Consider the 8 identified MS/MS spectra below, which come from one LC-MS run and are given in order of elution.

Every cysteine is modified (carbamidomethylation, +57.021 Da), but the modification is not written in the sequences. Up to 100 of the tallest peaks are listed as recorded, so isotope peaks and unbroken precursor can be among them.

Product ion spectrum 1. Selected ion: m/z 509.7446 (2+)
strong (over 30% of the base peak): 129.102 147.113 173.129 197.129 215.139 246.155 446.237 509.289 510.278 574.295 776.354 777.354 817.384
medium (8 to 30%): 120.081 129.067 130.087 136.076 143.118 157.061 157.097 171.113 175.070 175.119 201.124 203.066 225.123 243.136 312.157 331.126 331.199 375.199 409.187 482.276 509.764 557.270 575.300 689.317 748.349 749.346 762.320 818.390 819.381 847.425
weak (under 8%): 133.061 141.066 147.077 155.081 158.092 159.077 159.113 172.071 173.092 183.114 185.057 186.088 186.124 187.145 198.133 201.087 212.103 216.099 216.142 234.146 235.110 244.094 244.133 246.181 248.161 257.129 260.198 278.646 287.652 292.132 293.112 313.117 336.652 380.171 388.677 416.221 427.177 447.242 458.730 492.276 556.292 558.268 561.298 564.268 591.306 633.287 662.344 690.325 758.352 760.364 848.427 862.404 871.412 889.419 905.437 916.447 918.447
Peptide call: ELSDQAEAR, firm, 99%
Error: +1.9 ppm; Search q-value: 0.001; Observed mass: 1017.475 Da
Assigned peaks: y7 776.354; a2 215.139; y4 446.237; internal LS-CO 173.129; y5 574.295; y7 iso1 777.354; y2 246.155; y6 689.317; y1 175.119; y5-NH3 557.270; b2 243.136; b2-H2O 225.123; y3 375.199; internal LS 201.124; y5 iso1 575.300; internal SDQ 331.126; b3-H2O 312.157; internal SD 203.066; internal SD-CO 175.070; y6-NH3²⁺ 336.652; internal AE 201.087; internal AE-CO 173.092; y7-NH3²⁺ 380.171; a2 iso1 216.142; y6 iso1 690.325; internal DQ-CO 216.099; y4 iso1 447.242; internal DQ 244.094; b4-H2O 427.177; internal SD-H2O 185.057; internal LS-H2O 183.114; y5-H2O 556.292; internal SDQ-H2O 313.117; y1-NH3 158.092; y8-H2O 871.412; y7²⁺ 388.677; y5-H2O²⁺ 278.646; y5²⁺ 287.652; y7-H2O 758.352; y5-NH3 iso1 558.268

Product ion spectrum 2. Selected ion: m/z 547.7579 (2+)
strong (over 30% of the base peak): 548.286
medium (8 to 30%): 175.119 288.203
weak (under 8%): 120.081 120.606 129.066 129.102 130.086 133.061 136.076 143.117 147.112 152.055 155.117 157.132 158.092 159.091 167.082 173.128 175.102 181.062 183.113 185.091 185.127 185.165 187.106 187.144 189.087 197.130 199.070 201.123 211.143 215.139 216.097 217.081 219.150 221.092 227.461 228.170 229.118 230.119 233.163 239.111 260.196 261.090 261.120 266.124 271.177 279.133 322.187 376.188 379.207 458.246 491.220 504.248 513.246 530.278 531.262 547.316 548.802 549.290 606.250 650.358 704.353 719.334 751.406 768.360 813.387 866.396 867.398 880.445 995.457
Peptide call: VEFLDDSNR, firm, 99%
Error: -2.5 ppm; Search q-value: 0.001; Observed mass: 1093.501 Da
Assigned peaks: y1 175.119; imm(F) 120.081; a2 201.123; b2 229.118; y7 866.396; y5 606.250; y7 iso1 867.398; b6 719.334; y1-NH3 158.092; b3 376.188; y4 491.220; y8 995.457; b2 iso1 230.119

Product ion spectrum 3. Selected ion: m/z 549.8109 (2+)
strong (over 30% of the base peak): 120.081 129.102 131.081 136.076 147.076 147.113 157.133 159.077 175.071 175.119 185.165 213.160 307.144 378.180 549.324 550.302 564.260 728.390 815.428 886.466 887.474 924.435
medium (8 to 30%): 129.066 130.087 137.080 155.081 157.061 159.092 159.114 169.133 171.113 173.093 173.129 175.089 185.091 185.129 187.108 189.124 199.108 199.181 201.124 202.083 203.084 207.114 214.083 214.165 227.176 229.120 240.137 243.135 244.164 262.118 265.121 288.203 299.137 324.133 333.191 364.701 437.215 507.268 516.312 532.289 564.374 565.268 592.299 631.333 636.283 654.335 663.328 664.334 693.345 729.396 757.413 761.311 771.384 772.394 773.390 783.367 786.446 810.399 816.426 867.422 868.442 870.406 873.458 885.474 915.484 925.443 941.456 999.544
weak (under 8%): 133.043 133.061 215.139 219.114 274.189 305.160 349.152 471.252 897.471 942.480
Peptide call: VLASPDLEVR, firm, 99%
Error: -0.8 ppm; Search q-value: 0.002; Observed mass: 1097.607 Da
Assigned peaks: y8 886.466; a2 185.165; b2 213.160; y6 728.390; y1 175.119; y8 iso1 887.474; y7 815.428; y6²⁺ 364.701; y4 516.312; y6 iso1 729.396; y9 999.544; y5 631.333; y8-H2O 868.442; y7 iso1 816.426; b2 iso1 214.165; y2 274.189

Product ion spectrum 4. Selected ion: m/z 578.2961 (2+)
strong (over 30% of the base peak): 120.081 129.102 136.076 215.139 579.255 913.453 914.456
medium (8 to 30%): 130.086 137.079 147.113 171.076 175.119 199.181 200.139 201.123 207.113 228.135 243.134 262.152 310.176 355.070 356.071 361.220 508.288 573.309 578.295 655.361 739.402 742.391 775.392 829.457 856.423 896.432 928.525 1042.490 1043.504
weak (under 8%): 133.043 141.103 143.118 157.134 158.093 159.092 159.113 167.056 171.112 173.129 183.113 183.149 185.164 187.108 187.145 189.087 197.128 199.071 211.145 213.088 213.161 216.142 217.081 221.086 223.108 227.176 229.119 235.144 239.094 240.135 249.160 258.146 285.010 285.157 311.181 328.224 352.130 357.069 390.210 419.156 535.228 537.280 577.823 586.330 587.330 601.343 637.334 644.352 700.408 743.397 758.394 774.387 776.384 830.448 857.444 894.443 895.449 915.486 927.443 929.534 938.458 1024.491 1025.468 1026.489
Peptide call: LEGNSFFVSR, firm, 99%
Error: +4.9 ppm; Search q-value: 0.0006; Observed mass: 1154.578 Da
Assigned peaks: y8 913.453; a2 215.139; imm(F) 120.081; y8 iso1 914.456; y9 1042.490; b2 243.134; y1 175.119; y6 742.391; y4 508.288; y5 655.361; parent²⁺ 578.295; y8-NH3 896.432; y7 856.423; y2 262.152; y3 361.220; y9-NH3 1025.468; y6 iso1 743.397; b8 894.443; b8 iso1 895.449; y9-H2O 1024.491; a2 iso1 216.142; y1-NH3 158.093

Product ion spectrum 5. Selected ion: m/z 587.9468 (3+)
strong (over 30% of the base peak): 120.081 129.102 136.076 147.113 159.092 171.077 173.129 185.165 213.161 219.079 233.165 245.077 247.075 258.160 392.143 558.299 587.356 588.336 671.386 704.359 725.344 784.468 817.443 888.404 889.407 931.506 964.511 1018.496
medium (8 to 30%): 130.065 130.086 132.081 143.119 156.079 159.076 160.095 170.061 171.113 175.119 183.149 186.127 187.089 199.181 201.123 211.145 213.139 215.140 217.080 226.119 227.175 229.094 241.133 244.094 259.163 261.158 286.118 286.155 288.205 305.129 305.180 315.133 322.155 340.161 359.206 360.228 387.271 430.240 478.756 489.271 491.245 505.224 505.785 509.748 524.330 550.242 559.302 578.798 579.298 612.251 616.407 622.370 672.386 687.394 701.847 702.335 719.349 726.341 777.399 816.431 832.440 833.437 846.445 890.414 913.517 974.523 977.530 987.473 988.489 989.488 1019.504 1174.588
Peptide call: DMLGGNGVSDEYHVIR, firm, 99%
Error: +1.9 ppm; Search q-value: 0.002; Observed mass: 1760.819 Da
Assigned peaks: a2 219.079; y8 1018.496; imm(Y) 136.076; b2 247.075; y1 175.119; y8 iso1 1019.504; y10-H2O²⁺ 578.798; y13²⁺ 701.847; y10-H2O²⁺ iso1 579.298; y2 288.205; y10 1174.588; y3 387.271; y5 687.394; y6 816.431; y4 524.330; y8²⁺ 509.748
Likely co-fragmented peptide: LVFLGEQSVGK/2 at m/z 588.84, with y1 147.113; b2 213.161; b3 360.228; y7 704.359; y8 817.443; y9 964.511

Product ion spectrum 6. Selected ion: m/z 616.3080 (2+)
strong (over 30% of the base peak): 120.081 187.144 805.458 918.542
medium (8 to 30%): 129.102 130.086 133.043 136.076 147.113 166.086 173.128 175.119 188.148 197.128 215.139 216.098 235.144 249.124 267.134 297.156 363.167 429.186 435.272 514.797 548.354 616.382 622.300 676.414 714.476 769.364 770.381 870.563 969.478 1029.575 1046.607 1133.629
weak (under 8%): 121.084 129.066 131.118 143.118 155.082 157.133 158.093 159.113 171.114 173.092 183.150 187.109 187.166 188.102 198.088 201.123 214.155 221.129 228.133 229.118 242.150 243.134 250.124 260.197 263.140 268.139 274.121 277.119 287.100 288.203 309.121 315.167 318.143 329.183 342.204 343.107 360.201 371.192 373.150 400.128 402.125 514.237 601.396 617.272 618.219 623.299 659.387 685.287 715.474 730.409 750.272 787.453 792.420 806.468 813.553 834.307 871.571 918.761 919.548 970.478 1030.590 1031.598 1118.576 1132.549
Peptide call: VYSLFFDQGR, good, 95%
Error: -1.5 ppm; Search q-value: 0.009; Observed mass: 1230.601 Da
Assigned peaks: imm(F) 120.081; imm(Y) 136.076; y8 969.478; y1 175.119; a2 235.144; y6 769.364; y5 622.300; y8 iso1 970.478; imm(F) iso1 121.084; b2 263.140; y3 360.201; y9 1132.549; y5 iso1 623.299; y1-NH3 158.093

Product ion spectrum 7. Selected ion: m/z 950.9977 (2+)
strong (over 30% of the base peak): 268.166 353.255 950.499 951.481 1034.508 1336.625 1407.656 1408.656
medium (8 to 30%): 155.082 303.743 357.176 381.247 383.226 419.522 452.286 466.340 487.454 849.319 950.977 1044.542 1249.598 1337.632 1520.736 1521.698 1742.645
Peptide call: GPLLIASSQGGMSIEDVAR, good, 90%
Error: +4.4 ppm; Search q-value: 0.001; Observed mass: 1899.981 Da
Assigned peaks: y14 1407.656; y13 1336.625; b3 268.166; y14 iso1 1408.656; y10 1034.508; a4 353.255; b4 381.247; y13 iso1 1337.632; y15 1520.736; b2 155.082; y12 1249.598

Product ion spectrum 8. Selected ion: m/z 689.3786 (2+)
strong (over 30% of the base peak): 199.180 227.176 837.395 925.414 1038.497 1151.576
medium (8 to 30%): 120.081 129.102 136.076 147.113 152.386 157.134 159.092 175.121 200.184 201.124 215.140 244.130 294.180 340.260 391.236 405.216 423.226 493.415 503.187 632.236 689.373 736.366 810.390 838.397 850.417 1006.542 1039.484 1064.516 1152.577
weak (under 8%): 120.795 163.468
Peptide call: ILLLDCNLEFK, firm, 99%
Error: +3.8 ppm; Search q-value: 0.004; Observed mass: 1376.743 Da
Assigned peaks: a2 199.180; b2 227.176; y7 925.414; y8 1038.497; y9 1151.576; imm(F) 120.081; y6 810.390; y9 iso1 1152.577; y1-H2O 129.102; y1 147.113; a2 iso1 200.184; y2 294.180; b3 340.260; y3-H2O 405.216; y3 423.226

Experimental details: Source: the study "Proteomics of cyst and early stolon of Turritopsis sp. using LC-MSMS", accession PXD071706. Sample details: organism: Turritopsis sp; material: cyst; treatment: mechanical injury. The digestion used trypsin. Measured on LTQ Orbitrap (HCD).